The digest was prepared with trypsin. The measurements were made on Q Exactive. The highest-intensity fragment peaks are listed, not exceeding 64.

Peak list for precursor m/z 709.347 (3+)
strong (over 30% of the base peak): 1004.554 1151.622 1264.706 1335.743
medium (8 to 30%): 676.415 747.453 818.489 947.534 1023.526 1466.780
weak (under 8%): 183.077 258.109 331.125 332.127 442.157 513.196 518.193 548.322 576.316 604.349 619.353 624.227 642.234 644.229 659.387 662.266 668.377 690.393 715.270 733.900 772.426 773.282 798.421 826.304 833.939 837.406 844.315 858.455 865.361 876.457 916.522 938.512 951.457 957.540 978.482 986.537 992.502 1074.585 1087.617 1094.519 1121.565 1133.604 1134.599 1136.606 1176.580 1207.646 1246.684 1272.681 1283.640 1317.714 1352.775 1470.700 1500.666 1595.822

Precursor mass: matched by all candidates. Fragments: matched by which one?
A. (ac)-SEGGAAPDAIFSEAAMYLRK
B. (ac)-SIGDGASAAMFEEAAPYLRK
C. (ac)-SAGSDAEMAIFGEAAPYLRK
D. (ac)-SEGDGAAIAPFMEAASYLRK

The peptide is (ac)-SAGSDAEMAIFGEAAPYLRK (C).

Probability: 99%
Interpreted peaks: 1151.622 -> y10 | 1004.554 -> y9 | 1264.706 -> y11 | 1335.743 -> y12 | 676.415 -> y5 | 818.489 -> y7 | 1466.780 -> y13 | 747.453 -> y6 | 947.534 -> y8 | 1134.599 -> y10-NH3 | 1595.822 -> y14 | 659.387 -> y5-NH3 | 986.537 -> y9-H2O | 576.316 -> y10^2 | 844.315 -> b9-H2O | 833.939 -> y15^2 | 183.077 -> b2-H2O | 258.109 -> b3 | 332.127 -> int AEM | 1133.604 -> y10-H2O | 668.377 -> y12^2 | 642.234 -> b7-H2O | 733.900 -> y13^2 | 442.157 -> b5-H2O | 773.282 -> b8-H2O | 798.421 -> y14^2 | 513.196 -> b6-H2O | 331.125 -> int AGSD